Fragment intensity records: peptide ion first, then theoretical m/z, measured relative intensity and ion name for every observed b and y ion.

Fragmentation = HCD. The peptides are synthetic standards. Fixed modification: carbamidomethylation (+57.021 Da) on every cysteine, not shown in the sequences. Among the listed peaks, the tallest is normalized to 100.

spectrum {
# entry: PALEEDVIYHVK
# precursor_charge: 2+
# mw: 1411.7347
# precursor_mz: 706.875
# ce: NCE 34
147.1128 ... 34% y1
169.0972 ... 100% b2
246.1812 ... 10% y2
282.1812 ... 30% b3
383.2401 ... 29% y3
411.2238 ... 17% b4
546.3035 ... 27% y4
584.2877 ... 16% b10(2+)
655.2933 ... 13% b6
659.3875 ... 15% y5
754.3618 ... 12% b7
758.4559 ... 11% y6
867.4458 ... 15% b8
873.4828 ... 19% y7
1002.5255 ... 100% y8
1131.5681 ... 41% y9
1167.5681 ... 5% b10
1244.6521 ... 35% y10
1315.6892 ... 24% y11
}

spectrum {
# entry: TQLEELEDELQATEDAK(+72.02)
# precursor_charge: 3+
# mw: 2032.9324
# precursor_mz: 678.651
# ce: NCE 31
110.0706 ... 14% y1(2+)
203.1026 ... 3% y3(2+)
219.1339 ... 12% y1
230.1135 ... 46% b2
318.1478 ... 6% y5(2+)
343.1976 ... 13% b3
417.6956 ... 2% y7(2+)
472.2402 ... 16% b4
534.2406 ... 9% y4
601.2828 ... 15% b5
635.2883 ... 23% y5
706.3254 ... 100% y6
714.3668 ... 17% b6
834.3840 ... 34% y7
843.4094 ... 7% b7
947.4680 ... 14% y8
958.4364 ... 16% b8
1076.5106 ... 2% y9
1087.4790 ... 7% b9
1191.5376 ... 10% y10
1200.5630 ... 1% b10
1433.6642 ... 3% y12
}

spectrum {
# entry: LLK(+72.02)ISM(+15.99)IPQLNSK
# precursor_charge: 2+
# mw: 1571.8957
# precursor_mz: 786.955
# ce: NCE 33
147.1128 ... 34% y1
227.1754 ... 10% b2
234.1448 ... 11% y2
348.1878 ... 16% y3
427.2915 ... 74% b3
461.2718 ... 27% y4
686.3832 ... 100% y6
799.4672 ... 14% y7
1033.5347 ... 55% y9
1146.6188 ... 40% y10
1346.7349 ... 11% y11
}

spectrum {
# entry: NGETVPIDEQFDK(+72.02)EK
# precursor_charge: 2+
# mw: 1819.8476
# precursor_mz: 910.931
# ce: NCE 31
147.1128 ... 4% y1
172.0717 ... 26% b2
276.1554 ... 7% y2
301.1143 ... 40% b3
402.1619 ... 35% b4
476.2715 ... 11% y3
498.2376 ... 1% y7(2+)
501.2303 ... 4% b5
591.2985 ... 11% y4
598.2831 ... 2% b6
660.8195 ... 12% y10(2+)
710.3538 ... 1% y11(2+)
711.3672 ... 1% b7
738.3668 ... 11% y5
826.3941 ... 1% b8
837.8783 ... 1% b14(2+)
866.4254 ... 6% y6
995.4680 ... 7% y7
1110.4950 ... 14% y8
1223.5790 ... 3% y9
1230.5637 ... 1% b11
1320.6318 ... 100% y10
1419.7002 ... 2% y11
1520.7479 ... 5% y12
1674.7494 ... 1% b14
}

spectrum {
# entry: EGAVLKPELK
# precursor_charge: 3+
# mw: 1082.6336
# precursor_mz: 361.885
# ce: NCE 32
147.1128 ... 39% y1
187.0713 ... 2% b2
243.6497 ... 12% y4(2+)
260.1969 ... 33% y2
299.6816 ... 2% b6(2+)
307.6972 ... 16% y5(2+)
357.1768 ... 1% b4
364.2393 ... 26% y6(2+)
389.2395 ... 5% y3
413.7735 ... 30% y7(2+)
449.2920 ... 7% y8(2+)
469.2713 ... 2% b9(2+)
470.2609 ... 1% b5
477.8028 ... 8% y9(2+)
486.2922 ... 100% y4
598.3559 ... 1% b6
614.3872 ... 20% y5
695.4086 ... 1% b7
727.4713 ... 10% y6
826.5397 ... 2% y7
}